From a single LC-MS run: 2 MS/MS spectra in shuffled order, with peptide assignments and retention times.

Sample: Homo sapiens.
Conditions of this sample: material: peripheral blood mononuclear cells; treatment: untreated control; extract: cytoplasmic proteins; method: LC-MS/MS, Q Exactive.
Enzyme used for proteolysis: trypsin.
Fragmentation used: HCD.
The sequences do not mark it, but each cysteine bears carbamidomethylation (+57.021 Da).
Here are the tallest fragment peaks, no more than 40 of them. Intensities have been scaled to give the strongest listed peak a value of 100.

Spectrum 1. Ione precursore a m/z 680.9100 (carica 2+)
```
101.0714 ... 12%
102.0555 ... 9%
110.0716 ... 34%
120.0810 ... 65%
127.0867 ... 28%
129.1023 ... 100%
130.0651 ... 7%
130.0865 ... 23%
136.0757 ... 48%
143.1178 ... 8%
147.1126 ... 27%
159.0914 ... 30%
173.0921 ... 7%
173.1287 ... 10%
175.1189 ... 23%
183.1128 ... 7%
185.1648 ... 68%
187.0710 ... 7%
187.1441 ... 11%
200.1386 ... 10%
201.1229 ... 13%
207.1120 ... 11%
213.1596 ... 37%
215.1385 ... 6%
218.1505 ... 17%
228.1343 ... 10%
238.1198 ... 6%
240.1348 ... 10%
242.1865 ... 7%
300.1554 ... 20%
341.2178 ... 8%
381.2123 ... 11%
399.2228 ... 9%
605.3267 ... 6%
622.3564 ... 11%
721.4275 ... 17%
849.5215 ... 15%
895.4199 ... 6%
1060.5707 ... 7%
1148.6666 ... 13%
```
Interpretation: VLADLKVQLYAK
Confidence in the match: confident, 99%
Identified fragments:
m/z 129.1023: y1-H2O
m/z 185.1648: a2
m/z 136.0757: imm(Y)
m/z 213.1596: b2
m/z 147.1126: y1
m/z 130.0865: y1-NH3
m/z 300.1554: internal-LAD
m/z 218.1505: y2
m/z 721.4275: y6
m/z 849.5215: y7
m/z 1148.6666: y10
m/z 201.1229: y2-NH3
m/z 101.0714: imm(Q)
m/z 622.3564: y5
m/z 381.2123: y3
m/z 200.1386: y2-H2O
m/z 228.1343: internal-VQ
m/z 399.2228: b4
m/z 341.2178: internal-VQL
m/z 187.0710: internal-AD
m/z 242.1865: internal-LK
m/z 605.3267: y5-NH3
Retention time: 112.8 min

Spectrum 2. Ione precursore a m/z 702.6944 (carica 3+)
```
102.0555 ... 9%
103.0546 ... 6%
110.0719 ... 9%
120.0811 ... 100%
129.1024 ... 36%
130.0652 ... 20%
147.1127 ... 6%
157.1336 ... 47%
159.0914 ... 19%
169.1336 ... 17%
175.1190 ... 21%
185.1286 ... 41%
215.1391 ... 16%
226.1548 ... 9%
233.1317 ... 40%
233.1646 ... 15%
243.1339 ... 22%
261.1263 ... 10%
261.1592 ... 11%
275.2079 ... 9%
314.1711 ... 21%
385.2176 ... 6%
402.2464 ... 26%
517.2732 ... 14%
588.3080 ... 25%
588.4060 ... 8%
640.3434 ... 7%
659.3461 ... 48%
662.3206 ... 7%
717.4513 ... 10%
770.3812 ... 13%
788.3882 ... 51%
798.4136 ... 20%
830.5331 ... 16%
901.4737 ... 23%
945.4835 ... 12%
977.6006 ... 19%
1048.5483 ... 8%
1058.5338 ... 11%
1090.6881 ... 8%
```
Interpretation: M[+15.9949]IPKVEWSAFLEAADNLR
Confidence in the match: confident, 99%
Identified fragments:
m/z 120.0811: imm(F)
m/z 788.3882: y7
m/z 659.3461: y6
m/z 233.1317: a2
m/z 402.2464: y3
m/z 588.3080: y5
m/z 901.4737: y8
m/z 243.1339: internal-LE
m/z 314.1711: internal-LEA
m/z 175.1190: y1
m/z 159.0914: imm(W)
m/z 215.1391: internal-LE-CO
m/z 233.1646: internal-FL-CO
m/z 517.2732: y4
m/z 770.3812: y7-H2O
m/z 261.1592: internal-FL
m/z 1058.5338: b9
m/z 261.1263: b2
m/z 226.1548: internal-PK
m/z 102.0555: imm(E)
m/z 1048.5483: y9
m/z 640.3434: internal-PKVEW
m/z 385.2176: y3-NH3
Retention time: 220.0 min